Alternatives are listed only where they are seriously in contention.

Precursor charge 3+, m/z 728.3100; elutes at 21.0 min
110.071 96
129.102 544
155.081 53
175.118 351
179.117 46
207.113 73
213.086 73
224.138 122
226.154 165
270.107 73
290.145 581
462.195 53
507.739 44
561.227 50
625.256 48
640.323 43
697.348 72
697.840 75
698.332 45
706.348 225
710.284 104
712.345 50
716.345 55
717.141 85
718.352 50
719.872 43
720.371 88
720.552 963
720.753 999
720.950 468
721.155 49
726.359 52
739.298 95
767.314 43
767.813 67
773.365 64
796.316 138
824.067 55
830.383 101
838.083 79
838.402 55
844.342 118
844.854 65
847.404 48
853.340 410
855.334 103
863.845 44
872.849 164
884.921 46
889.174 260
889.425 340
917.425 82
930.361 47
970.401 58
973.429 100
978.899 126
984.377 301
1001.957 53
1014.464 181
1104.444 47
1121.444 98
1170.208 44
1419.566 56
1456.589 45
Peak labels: [(175.118, "y1"), (290.145, "y2"), (462.195, "y4"), (625.256, "y5"), (739.298, "y6"), (796.316, "y7"), (853.340, "y8"), (984.377, "y9"), (1121.444, "y10"), (561.227, "y10(2+)"), (1419.566, "y14"), (710.284, "y14(2+)"), (767.314, "y16(2+)"), (844.342, "y18(2+)"), (872.849, "y19(2+)"), (930.361, "y20(2+)"), (978.899, "y21(2+)"), (226.154, "b2"), (706.348, "b8"), (863.845, "y19-18(2+)"), (970.401, "y21-17(2+)"), (270.107, "PDG internal"), (110.071, "H immonium"), (767.813, "y16(2+) iso1")]
Proposed sequence: PKPDGPGGGPGGSHMGGNYGDDR at M+1
Reliability: 0.90
PTMs: none; Explained intensity: 37%; Bonds covered: 16 of 22; Source protein: RNA-binding protein FUS (FUS, P35637); Residues: 450-472; Taxon: Homo sapiens; Measured neutral mass: 2181.908 Da (M+1 peak); Residues the ladder does not order: P1-K2, P6-G7, P10-S13, G20-D21

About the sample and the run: Sample organism: Homo sapiens. The spectra were recorded with HCD fragmentation.